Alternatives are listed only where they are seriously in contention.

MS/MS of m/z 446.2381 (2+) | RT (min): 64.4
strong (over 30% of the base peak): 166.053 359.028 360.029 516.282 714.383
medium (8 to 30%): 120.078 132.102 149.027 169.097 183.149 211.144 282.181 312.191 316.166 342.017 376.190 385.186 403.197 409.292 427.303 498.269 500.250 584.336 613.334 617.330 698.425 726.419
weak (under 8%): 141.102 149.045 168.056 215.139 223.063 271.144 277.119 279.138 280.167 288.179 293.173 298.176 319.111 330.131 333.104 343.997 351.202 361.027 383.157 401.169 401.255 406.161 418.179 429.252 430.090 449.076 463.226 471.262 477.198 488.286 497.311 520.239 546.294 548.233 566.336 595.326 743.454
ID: LPAFSPLM(ox)
How sure: near certain
Not ruled out: none
Formula: C42H66N8O11S
Monoisotopic mass: 890.4572 Da
Intensity explained: 52%
Bond coverage: 6 of 7
Species: Homo sapiens
Precursor neutral mass: 890.462 Da
Residues whose order the peaks leave open: L1-P2
Explained peaks: 166.053 [y(1)]; 183.149 [a(2)]; 211.144 [b(2)]; 215.139 [y(2)-CH4SO]; 279.138 [y(2)]; 280.167 [int(SPL-H2O)]; 282.181 [b(3)]; 298.176 [int(SPL)]; 312.191 [y(3)-CH4SO]; 316.166 [int(PAF)]; 376.190 [y(3)]; 401.255 [a(4)]; 403.197 [int(PAFS)]; 429.252 [b(4)]; 463.226 [y(4)]; 488.286 [a(5)]; 498.269 [b(5)-H2O]; 500.250 [int(PAFSP)]; 516.282 [b(5)]; 546.294 [y(5)-CH4SO]; 595.326 [b(6)-H2O]; 613.334 [b(6)]; 617.330 [y(6)-CH4SO]; 698.425 [a(7)]; 714.383 [y(7)-CH4SO]; 726.419 [b(7)]

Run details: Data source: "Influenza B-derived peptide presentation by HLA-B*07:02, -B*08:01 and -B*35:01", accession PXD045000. The sample comes from Homo sapiens. Sample details: strain: C1R.B*35:01; material: B-lymphoblastoid cells; genotype: transfected with HLA-B*35:01; treatment: uninfected; extract: HLA class I peptides immunopurified with W6/32 antibody; fraction: pool 3. The peptides under study were measured in the absence of a protease digestion step. Instrument of acquisition: Q Exactive.